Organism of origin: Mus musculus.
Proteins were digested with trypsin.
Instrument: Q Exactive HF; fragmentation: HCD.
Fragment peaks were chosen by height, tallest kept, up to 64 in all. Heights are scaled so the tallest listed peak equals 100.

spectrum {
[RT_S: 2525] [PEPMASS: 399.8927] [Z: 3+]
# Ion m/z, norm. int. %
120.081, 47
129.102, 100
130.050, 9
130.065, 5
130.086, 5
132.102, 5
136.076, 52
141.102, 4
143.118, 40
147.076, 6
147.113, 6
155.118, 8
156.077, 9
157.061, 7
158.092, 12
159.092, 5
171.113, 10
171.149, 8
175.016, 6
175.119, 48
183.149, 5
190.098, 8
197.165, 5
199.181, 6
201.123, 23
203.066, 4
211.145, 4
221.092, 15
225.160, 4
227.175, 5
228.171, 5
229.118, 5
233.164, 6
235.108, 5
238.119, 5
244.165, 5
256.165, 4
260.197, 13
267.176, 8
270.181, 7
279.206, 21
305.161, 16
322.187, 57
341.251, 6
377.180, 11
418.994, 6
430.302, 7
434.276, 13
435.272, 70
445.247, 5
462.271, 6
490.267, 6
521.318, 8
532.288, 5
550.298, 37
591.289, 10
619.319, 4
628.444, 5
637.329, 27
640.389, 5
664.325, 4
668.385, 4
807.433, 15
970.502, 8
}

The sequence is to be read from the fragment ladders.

The precursor at m/z 399.8927 with charge 3+ has a neutral mass of 1196.656 Da.

y series from the C-terminal end, starting value H2O + H+ (19.018):
y1 175.119: +156.101 = R
y2 322.187: +147.068 = F
y3 435.272: +113.085 = L/I
y4 550.298: +115.026 = D
y5 637.329: +87.031 = S
y7 807.433: +170.104 = perhaps A + V, or G + L/I (order unknown)
y8 970.502: +163.069 = Y
Step from the final y ion to the whole peptide (MH+): 227.16 = perhaps K + V (order unknown)

Result: <gap 227.16>Y<gap 170.104>SDLFR, incomplete where a mass is shown. Each L may be isoleucine.

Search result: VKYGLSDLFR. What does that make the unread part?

227.16 = VK (calculated 227.163)
170.104 = GL (calculated 170.106)
Calculated mass 1196.655 Da; observed 1196.656 Da.

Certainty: near certain, 99%
Ion assignments: 175.119 is y1 | 322.187 is y2 | 435.272 is y3 | 550.298 is y4 | 637.329 is y5 | 807.433 is y7 | 970.502 is y8 | 228.171 is b2 | 158.092 is y1-NH3 | 305.161 is y2-NH3 | 532.288 is y4-H2O | 619.319 is y5-H2O | 211.145 is b2-NH3 | 143.118 is int GL-CO | 171.113 is int GL | 201.123 is int LS | 203.066 is int SD | 221.092 is int YG | 229.118 is int DL | 462.271 is int KYGL | 120.081 is immonium F | 136.076 is immonium Y